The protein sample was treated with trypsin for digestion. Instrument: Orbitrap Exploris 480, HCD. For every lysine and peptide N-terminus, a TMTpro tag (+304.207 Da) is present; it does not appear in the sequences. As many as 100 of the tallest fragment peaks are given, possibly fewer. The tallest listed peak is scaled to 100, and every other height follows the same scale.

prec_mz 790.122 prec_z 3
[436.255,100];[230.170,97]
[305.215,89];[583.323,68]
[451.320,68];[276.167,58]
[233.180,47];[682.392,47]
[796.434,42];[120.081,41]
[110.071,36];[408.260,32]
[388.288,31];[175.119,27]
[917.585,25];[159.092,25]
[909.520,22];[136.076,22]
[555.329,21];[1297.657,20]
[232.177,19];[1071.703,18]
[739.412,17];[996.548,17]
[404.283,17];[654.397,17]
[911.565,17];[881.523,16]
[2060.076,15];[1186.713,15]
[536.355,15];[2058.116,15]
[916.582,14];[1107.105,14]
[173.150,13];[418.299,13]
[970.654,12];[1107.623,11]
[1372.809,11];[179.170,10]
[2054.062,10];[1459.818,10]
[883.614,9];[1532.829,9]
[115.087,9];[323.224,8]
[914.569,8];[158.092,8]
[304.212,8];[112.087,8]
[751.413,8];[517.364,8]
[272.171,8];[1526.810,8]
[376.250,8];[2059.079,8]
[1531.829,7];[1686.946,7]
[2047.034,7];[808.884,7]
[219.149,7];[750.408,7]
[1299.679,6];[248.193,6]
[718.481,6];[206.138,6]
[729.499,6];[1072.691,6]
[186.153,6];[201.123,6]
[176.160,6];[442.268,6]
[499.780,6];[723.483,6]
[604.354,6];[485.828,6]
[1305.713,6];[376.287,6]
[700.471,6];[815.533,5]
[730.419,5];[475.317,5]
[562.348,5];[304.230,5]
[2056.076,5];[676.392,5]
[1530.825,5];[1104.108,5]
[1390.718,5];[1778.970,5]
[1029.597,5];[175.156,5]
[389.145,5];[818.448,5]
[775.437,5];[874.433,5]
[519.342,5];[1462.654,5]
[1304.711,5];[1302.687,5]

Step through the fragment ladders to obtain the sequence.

The precursor ion (m/z 790.122, charge 3+) has a neutral mass of 2367.344 Da.

The y series is read from the C-terminus and starts from water plus a proton (19.018):
y1 451.320: +432.302 = K(+304.21)
y2 883.614: +432.294 = K(+304.21)
y3 970.654: +87.040 = S
y4 1071.703: +101.049 = T
y6 1372.809: +301.106 = a gap that fits D + W (order open)
Gap between the last y ion and the whole peptide (MH+): 995.54 = residues not identified by this step

Take a proton (1.007) as the start and read the b series from the N-terminus:
b1 436.255: +435.248 = M with the terminal +304.21
b2 583.323: +147.068 = F
b3 682.392: +99.069 = V
b4 739.412: +57.020 = G
b5 796.434: +57.022 = G
b6 909.520: +113.086 = L/I
b7 996.548: +87.028 = S
b9 1297.657: +301.109 = a gap that fits D + W (order open)

Result: MFVGGLS[gap 301.109]TSKK, incomplete where a mass is shown. Each L may be isoleucine.

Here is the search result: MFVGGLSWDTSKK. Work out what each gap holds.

The gap of 301.109 is WD, calculated 301.106.
Peptide mass: 2367.344 Da (calculated).

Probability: 99%
Annotation: 436.255 -> b1, 305.215 -> tag ion, 583.323 -> b2, 451.320 -> y1, 682.392 -> b3, 796.434 -> b5, 120.081 -> F immonium, 408.260 -> a1, 159.092 -> W immonium, 909.520 -> b6, 555.329 -> a2, 1297.657 -> b9, 1071.703 -> y4, 739.412 -> b4, 996.548 -> b7, 654.397 -> a3, 881.523 -> a6, 536.355 -> y4 2+, 970.654 -> y3, 1372.809 -> y6, 883.614 -> y2, 201.123 -> internal LS, 485.828 -> y3 2+, 730.419 -> y7 2+, 389.145 -> internal SWD